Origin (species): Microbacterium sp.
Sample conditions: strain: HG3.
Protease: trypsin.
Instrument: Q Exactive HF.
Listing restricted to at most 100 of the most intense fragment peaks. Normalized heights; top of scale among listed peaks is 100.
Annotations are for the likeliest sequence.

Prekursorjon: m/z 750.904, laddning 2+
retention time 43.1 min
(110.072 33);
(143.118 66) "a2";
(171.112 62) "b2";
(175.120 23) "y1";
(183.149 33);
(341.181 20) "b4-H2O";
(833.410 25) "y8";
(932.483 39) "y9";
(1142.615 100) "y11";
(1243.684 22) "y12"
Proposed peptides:
#1 AVSTPIVQAAETSAR 0.90
Modified residues: none | Explained intensity: 84% | Cleavages seen: 6 of 14 | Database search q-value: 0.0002 | Residues whose order the peaks leave open: A1-V2, P5-I6, Q8-A14